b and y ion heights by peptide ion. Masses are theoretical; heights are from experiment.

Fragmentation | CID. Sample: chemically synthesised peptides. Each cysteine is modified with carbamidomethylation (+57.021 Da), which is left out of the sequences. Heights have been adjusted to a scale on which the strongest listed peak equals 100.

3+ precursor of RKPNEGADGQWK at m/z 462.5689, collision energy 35
143.105: 5 "b2++"; 147.113: 9 "y1"; 167.100: 3 "y2++"; 191.632: 1 "b3++"; 248.653: 7 "b4++"; 259.640: 3 "y4++"; 285.203: 13 "b2"; 313.174: 14 "b5++"; 317.153: 4 "y5++"; 333.192: 40 "y2"
341.685: 13 "b6++"; 352.672: 5 "y6++"; 377.204: 19 "b7++"; 381.182: 6 "y7++"; 382.256: 10 "b3"; 434.717: 59 "b8++"; 496.299: 17 "b4"; 502.725: 4 "y9++"; 518.272: 100 "y4"; 527.257: 55 "b10++"
551.252: 22 "y10++"; 615.299: 13 "y11++"; 620.297: 27 "b11++"; 625.342: 9 "b5"; 633.299: 64 "y5"; 682.363: 5 "b6"; 704.336: 28 "y6"; 753.400: 4 "b7"; 761.358: 49 "y7"; 868.427: 4 "b8"
890.400: 6 "y8"; 925.449: 1 "b9"; 1004.443: 1 "y9"; 1053.507: 5 "b10"; 1101.496: 2 "y10"

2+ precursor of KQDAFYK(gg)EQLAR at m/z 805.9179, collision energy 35
246.156: 5 "y2"; 257.161: 4 "b2"; 359.240: 11 "y3"; 372.188: 22 "b3"; 429.743: 2 "y6++"; 443.225: 7 "b4"; 487.299: 31 "y4"; 498.251: 2 "b7++"; 511.275: 12 "y7++"; 584.809: 6 "y8++"
590.293: 12 "b5"; 616.341: 63 "y5"; 620.328: 8 "y9++"; 626.801: 3 "b9++"; 677.841: 4 "y10++"; 683.344: 1 "b10++"; 718.862: 4 "b11++"; 741.870: 45 "y11++"; 753.357: 19 "b6"; 858.479: 61 "y6"
995.495: 15 "b7"; 1021.543: 100 "y7"; 1124.537: 16 "b8"; 1168.611: 55 "y8"; 1239.648: 67 "y9"; 1252.596: 4 "b9"; 1354.675: 65 "y10"; 1365.680: 9 "b10"; 1436.717: 10 "b11"; 1482.734: 15 "y11"

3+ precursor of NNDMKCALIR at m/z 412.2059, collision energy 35
175.119: 7 "y1"; 201.147: 7 "y3++"; 229.093: 16 "b2"; 236.666: 3 "y4++"; 288.203: 52 "y2"; 302.131: 3 "b5++"; 316.681: 12 "y5++"; 344.120: 7 "b3"; 380.729: 14 "y6++"; 382.147: 10 "b6++"
401.287: 100 "y3"; 417.665: 1 "b7++"; 446.249: 40 "y7++"; 472.324: 17 "y4"; 474.207: 6 "b8++"; 475.161: 6 "b4"; 503.762: 93 "y8++"; 530.749: 6 "b9++"; 560.784: 43 "y9++"; 603.255: 2 "b5"
632.355: 5 "y5"; 763.286: 1 "b6"; 834.323: 2 "b7"

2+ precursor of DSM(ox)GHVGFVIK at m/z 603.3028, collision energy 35
203.066: 1 "b2"; 260.197: 21 "y2"; 350.102: 5 "b3"; 359.265: 14 "y3"; 400.245: 12 "y7++"; 407.123: 3 "b4"; 424.174: 1 "b8++"; 428.756: 10 "y8++"; 473.708: 5 "b9++"; 502.273: 52 "y9++"
506.334: 10 "y4"; 530.250: 2 "b10++"; 544.182: 26 "b5"; 545.789: 76 "y10++"; 563.355: 100 "y5"; 643.250: 38 "b6"; 662.424: 50 "y6"; 700.272: 8 "b7"; 799.482: 24 "y7"; 847.340: 19 "b8"
856.504: 56 "y8"; 946.409: 51 "b9"; 1003.539: 3 "y9"; 1059.493: 53 "b10"

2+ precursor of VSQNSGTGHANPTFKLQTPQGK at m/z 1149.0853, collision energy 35
429.246: 39 "y4"; 516.241: 4 "b5"; 527.239: 6 "b11++"; 530.293: 22 "y5"; 626.289: 4 "b13++"; 658.352: 11 "y6"; 674.310: 4 "b7"; 679.875: 4 "y12++"; 699.823: 2 "b14++"; 715.394: 9 "y13++"
731.332: 6 "b8"; 763.871: 6 "b15++"; 771.436: 30 "y7"; 783.923: 9 "y14++"; 812.434: 13 "y15++"; 820.413: 2 "b16++"; 868.391: 31 "b9"; 891.468: 15 "y17++"; 899.531: 35 "y8"; 934.984: 13 "y18++"
939.428: 35 "b10"; 983.492: 15 "b19++"; 992.006: 15 "y19++"; 1046.599: 19 "y9"; 1047.522: 26 "b20++"; 1053.471: 100 "b11"; 1056.035: 15 "y20++"; 1076.032: 17 "b21++"; 1099.551: 17 "y21++"; 1244.700: 76 "y11"
1251.571: 6 "b13"; 1358.743: 41 "y12"; 1398.640: 26 "b14"; 1429.780: 20 "y13"; 1526.735: 11 "b15"; 1566.839: 20 "y14"; 1623.860: 15 "y15"; 1639.819: 7 "b16"; 1724.908: 6 "y16"; 1767.877: 35 "b17"
1781.929: 4 "y17"; 1868.961: 28 "y18"

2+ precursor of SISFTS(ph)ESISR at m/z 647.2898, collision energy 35
201.123: 6 "b2"; 262.151: 17 "y2"; 288.155: 9 "b3"; 296.158: 1 "y5++"; 375.235: 13 "y3"; 379.658: 4 "y6++"; 430.181: 4 "y7++"; 435.224: 2 "b4"; 462.267: 21 "y4"; 503.716: 7 "y8++"
536.271: 6 "b5"; 547.232: 100 "y9++"; 591.310: 10 "y5"; 603.774: 8 "y10++"; 703.270: 1 "b6"; 758.308: 19 "y6"; 832.312: 5 "b7"; 859.356: 24 "y7"; 919.344: 3 "b8"; 1006.424: 13 "y8"
1032.429: 2 "b9"; 1093.456: 51 "y9"; 1119.461: 4 "b10"

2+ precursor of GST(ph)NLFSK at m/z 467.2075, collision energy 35
145.061: 8 "b2"; 147.113: 11 "y1"; 234.145: 70 "y2"; 326.075: 15 "b3"; 381.213: 100 "y3"; 395.181: 2 "y6++"; 438.697: 32 "y7++"; 440.118: 13 "b4"; 494.297: 33 "y4"; 553.202: 16 "b5"
608.340: 47 "y5"; 700.270: 21 "b6"; 787.302: 11 "b7"; 789.354: 26 "y6"

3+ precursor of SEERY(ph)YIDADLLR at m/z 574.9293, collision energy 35
175.119: 3 "y1"; 201.147: 2 "y3++"; 217.082: 4 "b2"; 258.661: 4 "y4++"; 288.203: 9 "y2"; 294.179: 2 "y5++"; 346.124: 3 "b3"; 351.693: 9 "y6++"; 373.131: 4 "b5++"; 401.287: 21 "y3"
408.235: 14 "y7++"; 454.663: 33 "b6++"; 489.766: 11 "y8++"; 502.226: 19 "b4"; 511.205: 87 "b7++"; 516.314: 44 "y4"; 568.718: 62 "b8++"; 587.351: 34 "y5"; 604.237: 21 "b9++"; 661.750: 13 "b10++"
689.332: 6 "y10++"; 702.378: 100 "y6"; 718.292: 11 "b11++"; 745.255: 6 "b5"; 753.853: 16 "y11++"; 774.835: 9 "b12++"; 815.462: 25 "y7"; 818.374: 5 "y12++"; 908.319: 27 "b6"; 978.525: 2 "y8"
1021.403: 6 "b7"

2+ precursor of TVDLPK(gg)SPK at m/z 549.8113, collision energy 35
201.123: 20 "b2"; 244.166: 3 "y2"; 316.150: 38 "b3"; 331.198: 12 "y3"; 335.698: 10 "y5++"; 392.240: 2 "y6++"; 429.234: 19 "b4"; 449.753: 22 "y7++"; 499.287: 3 "y8++"; 526.287: 2 "b5"
573.336: 3 "y4"; 670.388: 100 "y5"; 768.425: 9 "b6"; 783.472: 17 "y6"; 855.457: 3 "b7"; 898.499: 80 "y7"

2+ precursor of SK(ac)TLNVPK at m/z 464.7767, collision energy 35
147.113: 7 "y1"; 244.166: 51 "y2"; 258.145: 39 "b2"; 293.663: 14 "b5++"; 336.208: 2 "y6++"; 343.234: 9 "y3"; 359.193: 15 "b3"; 391.724: 2 "b7++"; 421.261: 11 "y7++"; 457.277: 13 "y4"
570.361: 18 "y5"; 586.320: 8 "b5"; 671.409: 100 "y6"; 685.388: 39 "b6"; 782.441: 5 "b7"